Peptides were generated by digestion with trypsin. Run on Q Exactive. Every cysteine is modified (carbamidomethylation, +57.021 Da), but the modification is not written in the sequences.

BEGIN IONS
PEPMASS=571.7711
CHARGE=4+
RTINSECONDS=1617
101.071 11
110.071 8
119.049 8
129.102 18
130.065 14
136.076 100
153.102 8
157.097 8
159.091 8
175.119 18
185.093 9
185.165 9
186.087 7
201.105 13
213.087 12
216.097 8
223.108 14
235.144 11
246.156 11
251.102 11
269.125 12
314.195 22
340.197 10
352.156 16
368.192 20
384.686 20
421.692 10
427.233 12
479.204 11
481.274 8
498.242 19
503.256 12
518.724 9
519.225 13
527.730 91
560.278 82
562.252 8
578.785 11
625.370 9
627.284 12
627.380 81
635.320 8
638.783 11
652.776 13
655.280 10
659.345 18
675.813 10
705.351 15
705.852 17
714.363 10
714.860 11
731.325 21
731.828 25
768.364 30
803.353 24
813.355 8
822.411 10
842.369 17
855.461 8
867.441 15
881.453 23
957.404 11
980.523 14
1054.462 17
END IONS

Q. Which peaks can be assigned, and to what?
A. 101.071 -> imm(Q), 110.071 -> imm(H), 136.076 -> imm(Y), 157.097 -> int(SP-CO), 175.119 -> y1, 185.093 -> int(SP), 213.087 -> int(PD), 216.097 -> int(SQ), 223.108 -> int(YS-CO), 251.102 -> int(YS), 352.156 -> y9^3, 384.686 -> b6^2, 421.692 -> y7^2, 479.204 -> y8^2, 498.242 -> y4, 518.724 -> y9-H2O^2, 519.225 -> y9-NH3^2, 527.730 -> y9^2, 562.252 -> y10-H2O^2, 627.284 -> y5, 652.776 -> y11^2, 655.280 -> int(PQHYE), 768.364 -> b6, 842.369 -> y7, 881.453 -> b7, 957.404 -> y8, 980.523 -> b8, 1054.462 -> y9

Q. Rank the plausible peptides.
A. LPQHYELVYSPDSQEGHER
Match probability: 0.99

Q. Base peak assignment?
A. That's imm(Y) at m/z 136.076, in other words the immonium ion of tyrosine.

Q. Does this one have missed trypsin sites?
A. There are none.